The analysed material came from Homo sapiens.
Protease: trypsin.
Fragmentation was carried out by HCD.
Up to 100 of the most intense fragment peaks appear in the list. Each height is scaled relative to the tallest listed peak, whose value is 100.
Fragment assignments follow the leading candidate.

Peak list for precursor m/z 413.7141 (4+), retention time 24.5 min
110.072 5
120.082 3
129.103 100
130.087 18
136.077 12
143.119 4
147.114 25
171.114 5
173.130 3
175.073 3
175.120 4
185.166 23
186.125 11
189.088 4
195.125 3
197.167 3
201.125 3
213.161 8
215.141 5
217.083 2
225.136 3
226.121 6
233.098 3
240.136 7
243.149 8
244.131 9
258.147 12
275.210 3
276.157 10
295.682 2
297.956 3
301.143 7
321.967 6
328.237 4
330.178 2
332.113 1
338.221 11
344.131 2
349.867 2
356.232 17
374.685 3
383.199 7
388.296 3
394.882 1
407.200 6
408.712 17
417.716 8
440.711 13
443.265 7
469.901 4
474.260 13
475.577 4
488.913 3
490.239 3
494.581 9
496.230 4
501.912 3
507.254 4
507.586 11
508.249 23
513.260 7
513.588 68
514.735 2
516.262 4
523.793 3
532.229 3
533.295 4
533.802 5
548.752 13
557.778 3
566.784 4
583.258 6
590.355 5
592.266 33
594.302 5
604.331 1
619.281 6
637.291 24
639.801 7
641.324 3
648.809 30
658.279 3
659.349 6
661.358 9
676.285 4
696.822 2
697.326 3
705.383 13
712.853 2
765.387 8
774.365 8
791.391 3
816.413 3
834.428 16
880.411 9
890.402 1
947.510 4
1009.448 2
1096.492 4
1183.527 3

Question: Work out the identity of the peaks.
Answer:
147.114: y1
276.157: y2
407.200: y3
508.249: y4
637.291: y5
765.387: y6
383.199: y6 2+
880.411: y7
440.711: y7 2+
1096.492: y9
548.752: y9 2+
1183.527: y10
592.266: y10 2+
648.809: y11 2+
712.853: y12 2+
475.577: y12 3+
494.581: y13 3+
513.588: y14 3+
171.114: b2
356.232: b4
129.103: y1-H2O
130.087: y1-NH3
258.147: y2-H2O
490.239: y4-H2O
619.281: y5-H2O
374.685: y6-NH3 2+
496.230: y8-H2O 2+
583.258: y10-H2O 2+
639.801: y11-H2O 2+
338.221: b4-H2O
143.119: a2
328.237: a4
173.130: int. LS-CO
175.073: int. SS
186.125: int. GK
189.088: int. SE-CO
201.125: int. LS
217.083: int. SE
233.098: int. TM
243.149: int. GGK
244.131: int. DK
332.113: int. SED

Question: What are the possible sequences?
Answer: LGGKLSSEDKETMEK
Certainty: almost certain, 99%